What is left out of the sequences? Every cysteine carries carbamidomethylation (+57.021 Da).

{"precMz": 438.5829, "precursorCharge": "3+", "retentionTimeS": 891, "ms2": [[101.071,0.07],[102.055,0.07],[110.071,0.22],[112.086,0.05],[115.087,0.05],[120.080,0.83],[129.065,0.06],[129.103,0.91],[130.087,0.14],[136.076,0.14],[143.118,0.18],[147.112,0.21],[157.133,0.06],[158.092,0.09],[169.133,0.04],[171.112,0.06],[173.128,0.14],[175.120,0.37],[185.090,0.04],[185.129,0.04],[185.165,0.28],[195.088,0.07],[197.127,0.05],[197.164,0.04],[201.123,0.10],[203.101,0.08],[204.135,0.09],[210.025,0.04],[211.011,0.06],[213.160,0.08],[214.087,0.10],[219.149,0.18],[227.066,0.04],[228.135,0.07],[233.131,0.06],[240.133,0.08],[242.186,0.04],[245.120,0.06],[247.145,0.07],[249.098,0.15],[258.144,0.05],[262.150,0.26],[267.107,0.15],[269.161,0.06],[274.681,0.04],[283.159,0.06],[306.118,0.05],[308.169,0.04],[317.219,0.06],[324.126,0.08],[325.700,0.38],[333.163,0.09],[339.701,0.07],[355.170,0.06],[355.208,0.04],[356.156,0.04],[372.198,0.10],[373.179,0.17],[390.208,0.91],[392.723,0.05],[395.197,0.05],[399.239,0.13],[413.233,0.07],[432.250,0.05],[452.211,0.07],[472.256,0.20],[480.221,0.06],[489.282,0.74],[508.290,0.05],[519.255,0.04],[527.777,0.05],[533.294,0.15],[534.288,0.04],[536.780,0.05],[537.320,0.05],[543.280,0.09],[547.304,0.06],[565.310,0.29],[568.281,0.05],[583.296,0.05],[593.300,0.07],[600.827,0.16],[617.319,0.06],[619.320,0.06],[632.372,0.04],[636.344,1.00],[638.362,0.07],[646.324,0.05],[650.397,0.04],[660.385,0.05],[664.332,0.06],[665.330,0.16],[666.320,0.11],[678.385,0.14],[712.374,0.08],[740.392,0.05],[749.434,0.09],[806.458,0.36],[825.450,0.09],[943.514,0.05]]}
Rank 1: LKEHGIFVQSR
Confidence: 99%
Chemical formula: C59H96N18O16
Intensity explained: 60%
Fragment matches: 101.071 -> immonium Q, 102.055 -> immonium E, 110.071 -> immonium H, 112.086 -> immonium R-NH3, 120.080 -> immonium F, 143.118 -> int GI-CO, 158.092 -> y1-NH3, 171.112 -> int GI, 175.120 -> y1, 195.088 -> int HG, 219.149 -> int FV-CO, 228.135 -> int VQ, 240.133 -> int KE-H2O, 242.186 -> b2, 245.120 -> y2-NH3, 247.145 -> int FV, 249.098 -> int EH-H2O, 258.144 -> int KE, 262.150 -> y2, 267.107 -> int EH, 283.159 -> b5++, 308.169 -> int HGI, 339.701 -> b6++, 372.198 -> y3-H2O, 373.179 -> y3-NH3, 390.208 -> y3, 413.233 -> b7++, 472.256 -> y8++, 489.282 -> y4, 508.290 -> b4, 527.777 -> y9-H2O++, 536.780 -> y9++, 547.304 -> b5-H2O, 565.310 -> b5, 600.827 -> y10++, 619.320 -> y5-NH3, 636.344 -> y5, 650.397 -> a6, 660.385 -> b6-H2O, 678.385 -> b6, 749.434 -> y6, 806.458 -> y7, 825.450 -> b7, 943.514 -> y8

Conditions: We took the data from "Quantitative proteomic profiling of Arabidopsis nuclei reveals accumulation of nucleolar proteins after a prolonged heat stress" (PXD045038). Source organism: Arabidopsis thaliana. Sample details: strain: Col-0; material: seedling nuclei; time: 15-day-old seedlings; medium: MS medium with 1% sucrose; extract: nuclear protein extract. Enzyme used for proteolysis: trypsin. Data were collected on Q Exactive Plus.